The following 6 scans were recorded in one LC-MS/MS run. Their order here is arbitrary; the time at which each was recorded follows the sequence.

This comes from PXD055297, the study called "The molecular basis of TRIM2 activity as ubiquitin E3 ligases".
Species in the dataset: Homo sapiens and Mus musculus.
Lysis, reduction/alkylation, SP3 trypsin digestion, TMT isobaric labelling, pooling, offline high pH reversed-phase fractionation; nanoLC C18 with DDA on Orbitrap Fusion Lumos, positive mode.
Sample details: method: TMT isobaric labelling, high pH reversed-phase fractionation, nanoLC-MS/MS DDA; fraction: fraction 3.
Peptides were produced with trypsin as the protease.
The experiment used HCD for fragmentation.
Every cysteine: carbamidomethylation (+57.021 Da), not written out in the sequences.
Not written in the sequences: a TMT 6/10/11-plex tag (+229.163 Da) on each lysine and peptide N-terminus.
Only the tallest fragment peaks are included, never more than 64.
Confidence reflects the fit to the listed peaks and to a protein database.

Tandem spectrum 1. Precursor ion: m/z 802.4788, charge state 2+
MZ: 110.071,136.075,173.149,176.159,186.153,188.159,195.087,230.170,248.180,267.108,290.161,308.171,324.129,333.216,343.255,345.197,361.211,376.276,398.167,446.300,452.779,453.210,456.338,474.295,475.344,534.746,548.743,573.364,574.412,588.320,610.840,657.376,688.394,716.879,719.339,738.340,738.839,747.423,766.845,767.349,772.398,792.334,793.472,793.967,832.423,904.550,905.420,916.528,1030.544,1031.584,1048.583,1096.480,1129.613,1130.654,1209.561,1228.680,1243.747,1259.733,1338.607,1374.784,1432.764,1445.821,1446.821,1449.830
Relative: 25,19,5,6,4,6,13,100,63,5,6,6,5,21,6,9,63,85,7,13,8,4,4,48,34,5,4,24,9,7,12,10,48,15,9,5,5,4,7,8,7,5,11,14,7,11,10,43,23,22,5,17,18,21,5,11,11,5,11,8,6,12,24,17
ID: MIVDLDNVVK 0.99
Ions assigned: 230.170 (whole tag); 333.216 (a1); 361.211 (b1); 376.276 (y1); 446.300 (a2); 474.295 (b2); 475.344 (y2); 573.364 (b3); 574.412 (y3); 688.394 (b4); 793.472 (prec-H2O²⁺); 793.967 (prec-NH3²⁺); 1030.544 (b7); 1129.613 (b8); 1130.654 (y8); 1228.680 (b9); 1243.747 (y9)
RT: 83.2 min

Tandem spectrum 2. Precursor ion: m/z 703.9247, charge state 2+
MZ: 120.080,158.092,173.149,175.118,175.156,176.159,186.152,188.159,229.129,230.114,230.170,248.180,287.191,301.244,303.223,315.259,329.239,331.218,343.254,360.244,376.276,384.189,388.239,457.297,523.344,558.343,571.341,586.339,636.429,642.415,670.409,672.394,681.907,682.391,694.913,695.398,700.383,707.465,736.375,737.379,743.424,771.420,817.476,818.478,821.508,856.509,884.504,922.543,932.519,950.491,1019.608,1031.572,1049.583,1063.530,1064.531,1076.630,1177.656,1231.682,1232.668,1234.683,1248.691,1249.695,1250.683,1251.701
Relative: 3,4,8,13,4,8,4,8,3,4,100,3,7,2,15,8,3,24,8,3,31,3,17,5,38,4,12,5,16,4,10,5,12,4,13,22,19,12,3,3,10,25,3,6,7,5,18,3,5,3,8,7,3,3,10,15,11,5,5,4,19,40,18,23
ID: TGPTNAIFK 0.99
Ions assigned: 120.080 (imm(F)); 230.170 (whole tag); 303.223 (a1); 331.218 (b1); 360.244 (a2); 376.276 (y1); 384.189 (int PTNA); 388.239 (b2); 457.297 (a3); 523.344 (y2); 558.343 (a4); 586.339 (b4); 636.429 (y3); 694.913 (prec-H2O²⁺); 700.383 (b5); 707.465 (y4); 743.424 (a6); 771.420 (b6); 821.508 (y5); 856.509 (a7); 884.504 (b7); 1019.608 (y7); 1031.572 (b8); 1076.630 (y8)
RT: 53.0 min

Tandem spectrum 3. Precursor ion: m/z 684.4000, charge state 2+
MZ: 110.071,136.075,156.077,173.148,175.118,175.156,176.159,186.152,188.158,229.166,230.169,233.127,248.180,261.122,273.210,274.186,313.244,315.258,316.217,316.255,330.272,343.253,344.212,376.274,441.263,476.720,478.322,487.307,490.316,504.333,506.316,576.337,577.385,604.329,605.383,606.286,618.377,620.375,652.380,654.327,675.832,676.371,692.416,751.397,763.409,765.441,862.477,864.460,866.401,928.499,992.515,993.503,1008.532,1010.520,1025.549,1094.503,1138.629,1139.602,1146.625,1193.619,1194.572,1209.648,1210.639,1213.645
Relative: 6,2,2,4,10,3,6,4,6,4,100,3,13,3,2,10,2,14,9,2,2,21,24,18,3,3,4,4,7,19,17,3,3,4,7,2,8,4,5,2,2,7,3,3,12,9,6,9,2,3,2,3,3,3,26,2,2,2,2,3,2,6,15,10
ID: IYVSGDQK 0.99
Ions assigned: 136.075 (imm(Y)); 230.169 (whole tag); 315.258 (a1); 343.253 (b1); 376.274 (y1); 478.322 (a2); 487.307 (y2-NH3); 504.333 (y2); 506.316 (b2); 577.385 (a3); 605.383 (b3); 676.371 (y4); 692.416 (b4); 763.409 (y5); 862.477 (y6); 864.460 (b6); 992.515 (b7); 1025.549 (y7)
RT: 40.9 min

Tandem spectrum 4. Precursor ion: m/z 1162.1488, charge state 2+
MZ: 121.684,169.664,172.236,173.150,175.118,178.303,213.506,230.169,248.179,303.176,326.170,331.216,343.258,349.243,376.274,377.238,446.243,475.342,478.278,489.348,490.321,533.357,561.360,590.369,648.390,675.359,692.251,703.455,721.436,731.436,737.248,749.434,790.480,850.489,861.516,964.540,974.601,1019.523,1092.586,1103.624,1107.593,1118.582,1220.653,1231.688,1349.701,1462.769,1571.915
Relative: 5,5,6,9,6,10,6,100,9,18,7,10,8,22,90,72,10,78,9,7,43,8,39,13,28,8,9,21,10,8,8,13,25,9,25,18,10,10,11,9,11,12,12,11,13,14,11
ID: FLASTTNQQEIASLDVK 0.99
Ions assigned: 230.169 (whole tag); 349.243 (a1); 376.274 (y1); 377.238 (b1); 475.342 (y2); 490.321 (b2); 533.357 (a3); 561.360 (b3); 590.369 (y3); 648.390 (b4); 703.455 (y4); 731.436 (b5-H2O); 749.434 (b5); 790.480 (y5); 850.489 (b6); 861.516 (y6); 964.540 (b7); 974.601 (y7); 1092.586 (b8); 1220.653 (b9); 1231.688 (y9); 1349.701 (b10); 1462.769 (b11)
RT: 77.6 min

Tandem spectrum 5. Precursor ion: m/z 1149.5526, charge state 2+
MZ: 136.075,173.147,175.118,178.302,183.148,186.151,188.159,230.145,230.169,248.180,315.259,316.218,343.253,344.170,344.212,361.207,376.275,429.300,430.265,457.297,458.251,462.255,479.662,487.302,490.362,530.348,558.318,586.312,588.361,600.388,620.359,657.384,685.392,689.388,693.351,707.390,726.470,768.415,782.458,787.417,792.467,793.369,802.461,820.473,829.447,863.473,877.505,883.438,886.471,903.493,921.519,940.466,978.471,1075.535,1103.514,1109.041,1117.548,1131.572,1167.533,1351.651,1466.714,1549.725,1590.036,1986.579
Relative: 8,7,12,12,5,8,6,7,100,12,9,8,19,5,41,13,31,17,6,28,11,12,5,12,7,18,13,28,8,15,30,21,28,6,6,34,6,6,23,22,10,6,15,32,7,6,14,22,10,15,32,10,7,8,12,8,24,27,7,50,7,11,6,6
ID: NNQVM(+15.99)DGYPMPIGQFWR 0.99
Ions assigned: 136.075 (imm(Y)); 175.118 (y1); 230.169 (whole tag); 316.218 (a1); 344.170 (y2-NH3); 344.212 (b1); 430.265 (a2); 458.251 (b2); 558.318 (a3); 586.312 (b3); 657.384 (a4); 685.392 (b4); 693.351 (y5); 768.415 (b5-CH4SO); 886.471 (y7-NH3); 903.493 (y7); 940.466 (b7-CH4SO); 1117.548 (prec-CH4SO²⁺); 1131.572 (y9); 1167.533 (b8); 1351.651 (y11); 1466.714 (y12); 1549.725 (y13-CH4SO)
RT: 84.7 min

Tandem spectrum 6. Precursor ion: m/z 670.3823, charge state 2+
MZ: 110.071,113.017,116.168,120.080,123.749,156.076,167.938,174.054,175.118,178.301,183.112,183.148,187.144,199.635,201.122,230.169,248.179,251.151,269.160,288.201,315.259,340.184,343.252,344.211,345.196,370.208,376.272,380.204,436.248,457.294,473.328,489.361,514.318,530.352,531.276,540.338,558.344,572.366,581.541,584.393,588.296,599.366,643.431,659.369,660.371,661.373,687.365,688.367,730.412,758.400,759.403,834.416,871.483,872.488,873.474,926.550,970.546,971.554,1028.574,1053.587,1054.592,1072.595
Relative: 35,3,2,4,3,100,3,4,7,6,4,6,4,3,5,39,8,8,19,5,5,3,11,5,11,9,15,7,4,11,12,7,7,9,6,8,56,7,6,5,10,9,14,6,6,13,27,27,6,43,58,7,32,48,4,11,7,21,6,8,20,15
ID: DWGVALVTLH 0.99
Ions assigned: 110.071 (imm(H)); 156.076 (y1); 230.169 (whole tag); 251.151 (y2-H2O); 269.160 (y2); 345.196 (b1); 370.208 (y3); 531.276 (b2); 588.296 (b3); 659.369 (a4); 661.373 (prec-H2O²⁺); 687.365 (b4); 758.400 (b5); 871.483 (b6); 970.546 (b7); 1053.587 (b8-H2O)
RT: 84.2 min